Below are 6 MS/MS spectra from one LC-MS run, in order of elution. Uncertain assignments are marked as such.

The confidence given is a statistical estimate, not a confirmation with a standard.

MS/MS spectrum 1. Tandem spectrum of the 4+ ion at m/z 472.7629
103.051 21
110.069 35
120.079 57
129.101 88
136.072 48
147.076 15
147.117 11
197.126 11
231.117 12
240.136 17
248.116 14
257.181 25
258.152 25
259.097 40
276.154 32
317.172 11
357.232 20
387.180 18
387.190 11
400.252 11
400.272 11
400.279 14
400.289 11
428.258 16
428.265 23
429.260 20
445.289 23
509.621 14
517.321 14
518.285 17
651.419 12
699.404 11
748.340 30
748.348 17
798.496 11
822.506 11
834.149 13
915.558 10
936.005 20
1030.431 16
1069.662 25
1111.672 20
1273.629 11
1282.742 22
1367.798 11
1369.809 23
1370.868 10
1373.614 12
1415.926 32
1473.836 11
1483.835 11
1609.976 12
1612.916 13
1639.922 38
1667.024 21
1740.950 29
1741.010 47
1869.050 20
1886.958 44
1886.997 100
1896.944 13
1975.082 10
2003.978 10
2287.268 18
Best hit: RTVAKLEKTIDDLEEK 99%
Calculated mass: 1887.0313 Da
Species: Homo sapiens
Residues the ladder does not order: R1-T2, K5-E7, K8-I10
Fragment annotation:
103.051 21 unassigned
110.069 35 unassigned
120.079 57 unassigned
129.101 88 y1-H2O
136.072 48 unassigned
147.076 15 unassigned
147.117 11 y1
197.126 11 unassigned
231.117 12 unassigned
240.136 17 b2-H2O
248.116 14 unassigned
257.181 25 unassigned
258.152 25 b2
259.097 40 unassigned
276.154 32 y2
317.172 11 y5(2+)
357.232 20 b3
387.180 18 unassigned
387.190 11 y3-H2O
400.252 11 unassigned
400.272 11 a4
400.279 14 unassigned
400.289 11 unassigned
428.258 16 unassigned
428.265 23 b4
429.260 20 unassigned
445.289 23 unassigned
509.621 14 unassigned
517.321 14 unassigned
518.285 17 y4
651.419 12 b6-H2O
699.404 11 unassigned
748.340 30 y6
748.348 17 unassigned
798.496 11 b7
822.506 11 unassigned
834.149 13 unassigned
915.558 10 unassigned
936.005 20 unassigned
1030.431 16 unassigned
1069.662 25 unassigned
1111.672 20 unassigned
1273.629 11 unassigned
1282.742 22 unassigned
1367.798 11 unassigned
1369.809 23 unassigned
1370.868 10 unassigned
1373.614 12 unassigned
1415.926 32 unassigned
1473.836 11 unassigned
1483.835 11 b13
1609.976 12 unassigned
1612.916 13 b14
1639.922 38 unassigned
1667.024 21 unassigned
1740.950 29 unassigned
1741.010 47 unassigned
1869.050 20 unassigned
1886.958 44 unassigned
1886.997 100 unassigned
1896.944 13 unassigned
1975.082 10 unassigned
2003.978 10 unassigned
2287.268 18 unassigned

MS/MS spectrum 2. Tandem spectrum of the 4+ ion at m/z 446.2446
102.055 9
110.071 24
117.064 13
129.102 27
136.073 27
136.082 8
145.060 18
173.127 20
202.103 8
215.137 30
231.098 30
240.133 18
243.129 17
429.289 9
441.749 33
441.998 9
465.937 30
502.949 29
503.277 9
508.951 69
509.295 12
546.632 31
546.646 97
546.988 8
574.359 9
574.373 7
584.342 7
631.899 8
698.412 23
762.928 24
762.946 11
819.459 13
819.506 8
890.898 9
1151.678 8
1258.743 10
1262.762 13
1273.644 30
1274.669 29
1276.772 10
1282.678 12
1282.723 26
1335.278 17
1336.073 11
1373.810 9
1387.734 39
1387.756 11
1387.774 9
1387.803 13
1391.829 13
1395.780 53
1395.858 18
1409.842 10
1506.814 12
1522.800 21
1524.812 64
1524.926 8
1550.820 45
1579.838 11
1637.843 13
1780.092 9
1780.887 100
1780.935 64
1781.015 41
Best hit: GSLELMVHRRLLKDD 90%
Calculated mass: 1780.9618 Da
Species: Homo sapiens
Residues the ladder does not order: G1-S2, V7-D15
Fragment annotation:
102.055 9 immonium E
110.071 24 immonium H
117.064 13 a2
129.102 27 unassigned
136.073 27 unassigned
136.082 8 unassigned
145.060 18 b2
173.127 20 unassigned
202.103 8 unassigned
215.137 30 unassigned
231.098 30 unassigned
240.133 18 b3-H2O
243.129 17 unassigned
429.289 9 unassigned
441.749 33 precursor-H2O(4+)
441.998 9 precursor-NH3(4+)
465.937 30 y11(3+)
502.949 29 unassigned
503.277 9 b9-H2O(2+)
508.951 69 y12(3+)
509.295 12 unassigned
546.632 31 unassigned
546.646 97 y13(3+)
546.988 8 y13(3+) isotope
574.359 9 unassigned
574.373 7 unassigned
584.342 7 unassigned
631.899 8 unassigned
698.412 23 y11(2+)
762.928 24 y12(2+)
762.946 11 unassigned
819.459 13 y13(2+)
819.506 8 unassigned
890.898 9 unassigned
1151.678 8 y9
1258.743 10 unassigned
1262.762 13 unassigned
1273.644 30 unassigned
1274.669 29 b11-H2O
1276.772 10 unassigned
1282.678 12 unassigned
1282.723 26 y10
1335.278 17 unassigned
1336.073 11 unassigned
1373.810 9 unassigned
1387.734 39 unassigned
1387.756 11 unassigned
1387.774 9 unassigned
1387.803 13 b12-H2O
1391.829 13 unassigned
1395.780 53 y11
1395.858 18 unassigned
1409.842 10 unassigned
1506.814 12 y12-H2O
1522.800 21 unassigned
1524.812 64 y12
1524.926 8 unassigned
1550.820 45 unassigned
1579.838 11 unassigned
1637.843 13 unassigned
1780.092 9 unassigned
1780.887 100 unassigned
1780.935 64 unassigned
1781.015 41 unassigned

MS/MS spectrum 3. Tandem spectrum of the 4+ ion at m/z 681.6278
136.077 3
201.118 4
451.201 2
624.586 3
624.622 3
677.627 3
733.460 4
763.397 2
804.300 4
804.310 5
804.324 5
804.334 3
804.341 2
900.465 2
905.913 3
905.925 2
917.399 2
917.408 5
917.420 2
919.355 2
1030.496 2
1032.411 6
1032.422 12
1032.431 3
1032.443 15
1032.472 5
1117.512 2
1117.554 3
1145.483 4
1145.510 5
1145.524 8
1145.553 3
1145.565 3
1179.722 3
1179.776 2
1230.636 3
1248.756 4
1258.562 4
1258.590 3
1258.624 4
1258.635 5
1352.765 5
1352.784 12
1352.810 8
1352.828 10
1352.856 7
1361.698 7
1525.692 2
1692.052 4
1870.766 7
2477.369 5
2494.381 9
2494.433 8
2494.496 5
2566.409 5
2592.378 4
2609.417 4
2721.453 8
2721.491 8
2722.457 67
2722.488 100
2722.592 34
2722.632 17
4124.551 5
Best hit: LDSGASRDDDLLLPYPRARARLPR 60%
Fragment annotation:
136.077 3 immonium Y
201.118 4 unassigned
451.201 2 unassigned
624.586 3 unassigned
624.622 3 unassigned
677.627 3 unassigned
733.460 4 y12(2+)
763.397 2 unassigned
804.300 4 unassigned
804.310 5 unassigned
804.324 5 unassigned
804.334 3 unassigned
804.341 2 unassigned
900.465 2 unassigned
905.913 3 unassigned
905.925 2 unassigned
917.399 2 b9
917.408 5 unassigned
917.420 2 unassigned
919.355 2 unassigned
1030.496 2 unassigned
1032.411 6 unassigned
1032.422 12 b10
1032.431 3 unassigned
1032.443 15 unassigned
1032.472 5 unassigned
1117.512 2 a11
1117.554 3 unassigned
1145.483 4 unassigned
1145.510 5 b11
1145.524 8 unassigned
1145.553 3 unassigned
1145.565 3 unassigned
1179.722 3 unassigned
1179.776 2 unassigned
1230.636 3 unassigned
1248.756 4 unassigned
1258.562 4 unassigned
1258.590 3 b12
1258.624 4 unassigned
1258.635 5 unassigned
1352.765 5 unassigned
1352.784 12 unassigned
1352.810 8 y11
1352.828 10 unassigned
1352.856 7 unassigned
1361.698 7 unassigned
1525.692 2 unassigned
1692.052 4 y14
1870.766 7 unassigned
2477.369 5 y22-H2O
2494.381 9 unassigned
2494.433 8 unassigned
2494.496 5 unassigned
2566.409 5 unassigned
2592.378 4 y23-H2O
2609.417 4 unassigned
2721.453 8 unassigned
2721.491 8 unassigned
2722.457 67 unassigned
2722.488 100 unassigned
2722.592 34 unassigned
2722.632 17 unassigned
4124.551 5 unassigned

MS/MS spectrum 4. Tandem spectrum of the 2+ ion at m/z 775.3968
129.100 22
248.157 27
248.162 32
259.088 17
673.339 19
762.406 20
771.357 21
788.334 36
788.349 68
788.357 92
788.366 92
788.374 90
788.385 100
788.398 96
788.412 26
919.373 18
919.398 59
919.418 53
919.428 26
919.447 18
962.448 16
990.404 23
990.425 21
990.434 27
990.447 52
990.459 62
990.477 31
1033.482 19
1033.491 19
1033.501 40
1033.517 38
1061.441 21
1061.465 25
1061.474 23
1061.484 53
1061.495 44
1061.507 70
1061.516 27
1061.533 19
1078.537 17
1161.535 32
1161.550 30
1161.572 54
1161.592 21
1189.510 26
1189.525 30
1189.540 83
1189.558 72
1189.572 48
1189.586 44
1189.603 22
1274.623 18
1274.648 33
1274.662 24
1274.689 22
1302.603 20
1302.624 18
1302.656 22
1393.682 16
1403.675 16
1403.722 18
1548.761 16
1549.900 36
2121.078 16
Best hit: RSWTAADMAAQITK 99%
Calculated mass: 1548.7719 Da
Residues the ladder does not order: S2-A6
Fragment annotation:
129.100 22 y1-H2O
248.157 27 unassigned
248.162 32 y2
259.088 17 unassigned
673.339 19 b6
762.406 20 unassigned
771.357 21 unassigned
788.334 36 unassigned
788.349 68 unassigned
788.357 92 unassigned
788.366 92 b7
788.374 90 unassigned
788.385 100 unassigned
788.398 96 unassigned
788.412 26 unassigned
919.373 18 unassigned
919.398 59 unassigned
919.418 53 b8
919.428 26 unassigned
919.447 18 unassigned
962.448 16 a9
990.404 23 unassigned
990.425 21 unassigned
990.434 27 unassigned
990.447 52 b9
990.459 62 unassigned
990.477 31 unassigned
1033.482 19 unassigned
1033.491 19 a10
1033.501 40 unassigned
1033.517 38 unassigned
1061.441 21 unassigned
1061.465 25 unassigned
1061.474 23 unassigned
1061.484 53 b10
1061.495 44 unassigned
1061.507 70 unassigned
1061.516 27 unassigned
1061.533 19 unassigned
1078.537 17 unassigned
1161.535 32 unassigned
1161.550 30 a11
1161.572 54 unassigned
1161.592 21 unassigned
1189.510 26 unassigned
1189.525 30 unassigned
1189.540 83 b11
1189.558 72 unassigned
1189.572 48 unassigned
1189.586 44 unassigned
1189.603 22 unassigned
1274.623 18 a12
1274.648 33 unassigned
1274.662 24 unassigned
1274.689 22 unassigned
1302.603 20 unassigned
1302.624 18 b12
1302.656 22 unassigned
1393.682 16 y13
1403.675 16 b13
1403.722 18 unassigned
1548.761 16 unassigned
1549.900 36 unassigned
2121.078 16 unassigned

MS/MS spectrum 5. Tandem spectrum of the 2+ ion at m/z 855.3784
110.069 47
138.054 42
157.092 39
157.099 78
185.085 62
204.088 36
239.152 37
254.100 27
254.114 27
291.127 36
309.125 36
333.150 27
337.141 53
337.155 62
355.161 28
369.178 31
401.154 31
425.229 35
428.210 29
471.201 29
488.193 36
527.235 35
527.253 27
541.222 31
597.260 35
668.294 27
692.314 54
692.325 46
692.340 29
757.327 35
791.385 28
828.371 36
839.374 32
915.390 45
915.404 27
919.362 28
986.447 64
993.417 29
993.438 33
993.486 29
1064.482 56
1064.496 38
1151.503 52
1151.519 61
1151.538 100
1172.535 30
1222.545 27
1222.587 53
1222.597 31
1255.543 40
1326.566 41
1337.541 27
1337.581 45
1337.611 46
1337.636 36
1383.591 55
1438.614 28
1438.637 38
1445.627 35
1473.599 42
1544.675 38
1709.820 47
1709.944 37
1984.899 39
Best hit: SPSTDASASDVHGNFAF 99%
Calculated mass: 1708.7329 Da
Species: Homo sapiens
Residues the ladder does not order: S1-P2, S9-D10, H12-N14
Fragment annotation:
110.069 47 immonium H
138.054 42 unassigned
157.092 39 unassigned
157.099 78 a2
185.085 62 b2
204.088 36 unassigned
239.152 37 unassigned
254.100 27 unassigned
254.114 27 b3-H2O
291.127 36 unassigned
309.125 36 internal-HGN
333.150 27 internal-NFA
337.141 53 unassigned
337.155 62 unassigned
355.161 28 b4-H2O
369.178 31 unassigned
401.154 31 unassigned
425.229 35 unassigned
428.210 29 unassigned
471.201 29 unassigned
488.193 36 b5
527.235 35 unassigned
527.253 27 unassigned
541.222 31 b6-H2O
597.260 35 unassigned
668.294 27 unassigned
692.314 54 y6
692.325 46 unassigned
692.340 29 unassigned
757.327 35 unassigned
791.385 28 y7
828.371 36 unassigned
839.374 32 unassigned
915.390 45 unassigned
915.404 27 unassigned
919.362 28 b10
986.447 64 unassigned
993.417 29 unassigned
993.438 33 y9
993.486 29 unassigned
1064.482 56 y10
1064.496 38 unassigned
1151.503 52 unassigned
1151.519 61 y11
1151.538 100 unassigned
1172.535 30 unassigned
1222.545 27 y12
1222.587 53 unassigned
1222.597 31 unassigned
1255.543 40 unassigned
1326.566 41 b14
1337.541 27 unassigned
1337.581 45 y13
1337.611 46 unassigned
1337.636 36 unassigned
1383.591 55 unassigned
1438.614 28 y14
1438.637 38 unassigned
1445.627 35 a15
1473.599 42 b15
1544.675 38 b16
1709.820 47 unassigned
1709.944 37 unassigned
1984.899 39 unassigned

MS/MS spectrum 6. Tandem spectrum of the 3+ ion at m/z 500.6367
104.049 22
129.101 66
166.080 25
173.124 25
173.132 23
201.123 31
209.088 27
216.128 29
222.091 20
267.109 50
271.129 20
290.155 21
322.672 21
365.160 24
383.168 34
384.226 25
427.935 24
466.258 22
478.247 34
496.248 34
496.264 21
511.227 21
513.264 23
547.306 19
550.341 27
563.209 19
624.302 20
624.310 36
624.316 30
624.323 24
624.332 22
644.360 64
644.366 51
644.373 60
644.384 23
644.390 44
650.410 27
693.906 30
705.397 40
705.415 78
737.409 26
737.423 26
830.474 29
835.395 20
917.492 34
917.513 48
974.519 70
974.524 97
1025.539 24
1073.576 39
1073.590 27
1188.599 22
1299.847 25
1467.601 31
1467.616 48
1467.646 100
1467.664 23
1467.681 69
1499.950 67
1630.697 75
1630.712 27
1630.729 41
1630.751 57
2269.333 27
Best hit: LSTVTIKIPASKEL 90%
Calculated mass: 1498.8970 Da
Species: Bos taurus
Residues the ladder does not order: T3-V4, T5-I8, A10-L14
Fragment annotation:
104.049 22 unassigned
129.101 66 unassigned
166.080 25 unassigned
173.124 25 unassigned
173.132 23 a2
201.123 31 b2
209.088 27 unassigned
216.128 29 unassigned
222.091 20 unassigned
267.109 50 unassigned
271.129 20 unassigned
290.155 21 unassigned
322.672 21 unassigned
365.160 24 unassigned
383.168 34 unassigned
384.226 25 unassigned
427.935 24 unassigned
466.258 22 unassigned
478.247 34 unassigned
496.248 34 unassigned
496.264 21 unassigned
511.227 21 unassigned
513.264 23 unassigned
547.306 19 y5
550.341 27 y10(2+)
563.209 19 unassigned
624.302 20 unassigned
624.310 36 unassigned
624.316 30 unassigned
624.323 24 unassigned
624.332 22 unassigned
644.360 64 y6
644.366 51 unassigned
644.373 60 unassigned
644.384 23 unassigned
644.390 44 unassigned
650.410 27 y12(2+)
693.906 30 y13(2+)
705.397 40 unassigned
705.415 78 unassigned
737.409 26 unassigned
737.423 26 unassigned
830.474 29 unassigned
835.395 20 unassigned
917.492 34 unassigned
917.513 48 unassigned
974.519 70 unassigned
974.524 97 unassigned
1025.539 24 unassigned
1073.576 39 unassigned
1073.590 27 unassigned
1188.599 22 unassigned
1299.847 25 unassigned
1467.601 31 unassigned
1467.616 48 unassigned
1467.646 100 unassigned
1467.664 23 unassigned
1467.681 69 unassigned
1499.950 67 unassigned
1630.697 75 unassigned
1630.712 27 unassigned
1630.729 41 unassigned
1630.751 57 unassigned
2269.333 27 unassigned

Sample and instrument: Sample organism: Homo sapiens. The sample: run type: fraction series; strain: IHW09060; material: HLA-homozygous B lymphoblastoid cells; medium: RPMI with 15% fetal bovine serum and sodium pyruvate; extract: HLA-DQ-bound peptides (SPVL3 antibody affinity eluate); fraction: RP-HPLC fraction 21. No protease step here; the peptides were measured undigested. Which instrument? TripleTOF 5600.